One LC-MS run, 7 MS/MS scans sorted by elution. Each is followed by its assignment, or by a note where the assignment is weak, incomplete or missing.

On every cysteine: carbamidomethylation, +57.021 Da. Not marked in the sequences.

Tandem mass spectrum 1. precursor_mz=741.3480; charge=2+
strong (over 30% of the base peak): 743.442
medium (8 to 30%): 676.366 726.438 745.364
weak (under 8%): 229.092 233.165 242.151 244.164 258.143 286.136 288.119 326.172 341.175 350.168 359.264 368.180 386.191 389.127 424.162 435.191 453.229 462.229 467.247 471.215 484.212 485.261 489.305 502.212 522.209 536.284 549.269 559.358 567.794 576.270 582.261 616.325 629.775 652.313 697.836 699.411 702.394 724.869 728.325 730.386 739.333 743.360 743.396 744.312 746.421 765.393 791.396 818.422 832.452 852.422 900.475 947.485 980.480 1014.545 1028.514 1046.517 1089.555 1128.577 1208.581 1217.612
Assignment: GDTDLQLYNASER
Posterior probability: 90%
Share of listed intensity explained: 10%
Annotated peaks:
852.422  y7
980.480  y8
739.333  y6
576.270  y5
743.360  b7
389.127  b4
502.212  b5
484.212  b5-H2O
462.229  y4
1208.581  y10

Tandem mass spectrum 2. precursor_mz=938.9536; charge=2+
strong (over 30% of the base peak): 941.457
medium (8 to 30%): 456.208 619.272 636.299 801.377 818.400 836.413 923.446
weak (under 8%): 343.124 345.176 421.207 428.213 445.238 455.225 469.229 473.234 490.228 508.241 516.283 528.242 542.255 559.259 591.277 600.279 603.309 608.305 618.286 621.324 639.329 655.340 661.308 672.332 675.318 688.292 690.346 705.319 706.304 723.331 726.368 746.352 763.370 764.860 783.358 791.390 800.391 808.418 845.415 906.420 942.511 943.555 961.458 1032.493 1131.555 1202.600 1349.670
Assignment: NPSSAAFAVAGAATAGEEQK
Posterior probability: 90%
Share of listed intensity explained: 7%
Annotated peaks:
508.241  y11-NH3++
1032.493  y11
961.458  y10
845.415  b9
1202.600  y13
528.242  b6
1349.670  y14
746.352  b8
1131.555  y12
675.318  b7
661.308  y6

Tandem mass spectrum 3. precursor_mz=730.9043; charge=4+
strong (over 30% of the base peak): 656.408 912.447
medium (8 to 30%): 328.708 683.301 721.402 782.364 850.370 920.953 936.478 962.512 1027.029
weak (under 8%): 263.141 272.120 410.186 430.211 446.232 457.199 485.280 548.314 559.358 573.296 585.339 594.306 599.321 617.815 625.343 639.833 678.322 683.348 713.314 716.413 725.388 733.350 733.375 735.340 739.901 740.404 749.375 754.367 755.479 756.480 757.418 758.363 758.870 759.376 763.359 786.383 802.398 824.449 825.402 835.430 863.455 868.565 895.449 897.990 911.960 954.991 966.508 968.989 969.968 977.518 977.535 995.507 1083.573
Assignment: VIPHTPAPGQKPITLEDEELVPSALIR
Posterior probability: 90%
Share of listed intensity explained: 38%
Annotated peaks:
656.408  y6
1027.029  b19++
328.708  y6++
962.512  b18++
897.990  b17++
548.314  b5
868.565  y8
716.413  b7
755.479  y7
1083.573  b20++
559.358  y5

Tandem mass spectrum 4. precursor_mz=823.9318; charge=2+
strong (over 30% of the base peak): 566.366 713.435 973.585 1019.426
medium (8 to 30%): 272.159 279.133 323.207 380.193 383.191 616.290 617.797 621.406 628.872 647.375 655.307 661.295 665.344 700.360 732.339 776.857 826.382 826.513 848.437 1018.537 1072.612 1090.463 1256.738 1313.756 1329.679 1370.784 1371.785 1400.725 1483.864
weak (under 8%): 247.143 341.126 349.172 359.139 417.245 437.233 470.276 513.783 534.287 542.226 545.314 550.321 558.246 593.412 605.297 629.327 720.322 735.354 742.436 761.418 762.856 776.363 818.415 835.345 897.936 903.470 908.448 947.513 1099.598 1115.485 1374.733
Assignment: FVAPDVAVLESDSAVK
Posterior probability: 90%
Share of listed intensity explained: 12%
Annotated peaks:
1329.679  y13
1018.537  y10
1400.725  y14
665.344  y13++
700.360  b7
848.437  y8
947.513  y9
735.354  y7
247.143  b2
1099.598  y11-H2O
629.327  b6

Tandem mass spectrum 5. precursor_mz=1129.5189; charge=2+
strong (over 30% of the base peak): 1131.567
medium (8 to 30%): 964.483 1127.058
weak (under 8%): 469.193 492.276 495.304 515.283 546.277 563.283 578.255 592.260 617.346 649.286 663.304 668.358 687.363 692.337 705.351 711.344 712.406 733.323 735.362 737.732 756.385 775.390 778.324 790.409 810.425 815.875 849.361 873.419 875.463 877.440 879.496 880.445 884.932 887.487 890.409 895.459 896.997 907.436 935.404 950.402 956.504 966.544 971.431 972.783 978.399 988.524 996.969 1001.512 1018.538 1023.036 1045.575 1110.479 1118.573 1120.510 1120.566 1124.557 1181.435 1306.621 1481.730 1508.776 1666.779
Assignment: AEDYLGEAEYETGNVIEDLK
Posterior probability: 90%
Share of listed intensity explained: 15%
Annotated peaks:
778.324  b7
592.260  b5
849.361  b8
978.399  b9
1120.510  prec-H2O++
988.524  y9
1666.779  y15
705.351  y12++
649.286  b6
617.346  y5
887.487  y8
950.402  a9

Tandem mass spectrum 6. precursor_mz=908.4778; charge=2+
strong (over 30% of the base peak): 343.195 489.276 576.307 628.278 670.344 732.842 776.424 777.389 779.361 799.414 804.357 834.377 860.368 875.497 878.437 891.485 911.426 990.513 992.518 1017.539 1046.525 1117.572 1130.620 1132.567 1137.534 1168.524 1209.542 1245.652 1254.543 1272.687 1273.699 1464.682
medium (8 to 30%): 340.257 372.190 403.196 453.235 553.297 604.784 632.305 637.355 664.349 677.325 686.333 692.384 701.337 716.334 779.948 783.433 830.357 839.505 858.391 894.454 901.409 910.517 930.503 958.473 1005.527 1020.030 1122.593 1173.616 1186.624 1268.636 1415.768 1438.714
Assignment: LGTEGLDLSDVLVEVEK
Posterior probability: 90%
Share of listed intensity explained: 14%
Annotated peaks:
1245.652  y11
799.414  b8
1130.620  y10
1017.539  y9
553.297  b6-H2O
686.333  b7
930.503  y8
1415.768  y13

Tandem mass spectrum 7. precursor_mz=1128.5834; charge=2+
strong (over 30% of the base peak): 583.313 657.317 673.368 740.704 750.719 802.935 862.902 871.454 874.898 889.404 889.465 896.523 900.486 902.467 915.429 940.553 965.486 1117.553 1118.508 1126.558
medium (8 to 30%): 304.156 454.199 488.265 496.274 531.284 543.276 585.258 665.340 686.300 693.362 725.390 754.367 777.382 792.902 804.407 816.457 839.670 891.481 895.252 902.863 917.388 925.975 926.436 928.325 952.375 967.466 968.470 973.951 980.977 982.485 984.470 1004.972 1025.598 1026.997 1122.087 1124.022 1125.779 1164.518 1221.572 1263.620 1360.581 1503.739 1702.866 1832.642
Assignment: LPEGFEVVAQSAQGAVAALENR
Posterior probability: 60%
Annotated peaks:
871.454  b8
673.368  y6
900.486  y9
531.284  y4
754.367  b7-H2O
693.362  y14++

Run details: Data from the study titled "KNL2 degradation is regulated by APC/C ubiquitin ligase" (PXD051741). Sample species: Arabidopsis thaliana. Sample conditions: extract: IgG bead affinity purification, in-gel tryptic digest. The proteins were cleaved with trypsin. The measurements were made on maXis.